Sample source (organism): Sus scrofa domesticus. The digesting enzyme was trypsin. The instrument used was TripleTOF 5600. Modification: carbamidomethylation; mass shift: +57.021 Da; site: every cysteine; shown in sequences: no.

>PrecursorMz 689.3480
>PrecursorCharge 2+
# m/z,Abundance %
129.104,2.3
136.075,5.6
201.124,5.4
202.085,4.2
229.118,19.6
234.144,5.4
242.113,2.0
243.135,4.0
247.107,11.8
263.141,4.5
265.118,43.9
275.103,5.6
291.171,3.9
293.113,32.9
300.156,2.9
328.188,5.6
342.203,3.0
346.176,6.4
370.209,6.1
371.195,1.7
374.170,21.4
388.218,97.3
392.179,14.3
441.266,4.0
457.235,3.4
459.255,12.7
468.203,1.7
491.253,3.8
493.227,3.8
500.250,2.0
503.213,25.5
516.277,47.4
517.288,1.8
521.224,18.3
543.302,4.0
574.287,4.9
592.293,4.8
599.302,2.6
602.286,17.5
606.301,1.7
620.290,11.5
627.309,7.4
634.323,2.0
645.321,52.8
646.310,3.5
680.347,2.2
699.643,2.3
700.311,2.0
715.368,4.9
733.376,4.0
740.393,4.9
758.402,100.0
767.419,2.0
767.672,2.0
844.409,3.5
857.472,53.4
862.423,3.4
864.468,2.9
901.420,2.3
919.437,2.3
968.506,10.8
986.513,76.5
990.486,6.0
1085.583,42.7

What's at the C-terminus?
Residue: lysine (K).

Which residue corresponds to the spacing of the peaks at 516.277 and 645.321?
A gap of 129.044 fits glutamate (E), residue mass 129.043.

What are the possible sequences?
1. EYVEVLEGAPGSK (secure, 99%)

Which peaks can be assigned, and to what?
136.075 immonium Y; 201.124 internal VE-CO; 229.118 internal VE; 234.144 y2; 242.113 internal PGS; 243.135 internal LE; 263.141 internal YV; 265.118 a2; 275.103 b2-H2O; 293.113 b2; 300.156 internal LEG; 328.188 internal VEV; 342.203 internal EVL; 370.209 y4-H2O; 371.195 y4-NH3; 374.170 b3-H2O; 388.218 y4; 392.179 b3; 459.255 y5; 491.253 internal YVEV; 493.227 a4; 503.213 b4-H2O; 516.277 y6; 521.224 b4; 592.293 a5; 602.286 b5-H2O; 620.290 b5; 627.309 y7-H2O; 645.321 y7; 680.347 parent-H2O^2; 715.368 b6-H2O; 733.376 b6; 740.393 y8-H2O; 758.402 y8; 844.409 b7-H2O; 857.472 y9; 862.423 b7; 901.420 b8-H2O; 919.437 b8; 968.506 y10-H2O; 986.513 y10; 990.486 b9; 1085.583 y11

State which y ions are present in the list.
y2, y4, y5, y6, y7, y8, y9, y10 and y11.

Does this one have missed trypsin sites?
No missed sites.

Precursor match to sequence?
Theoretical m/z 689.3485; mass error -0.7 ppm.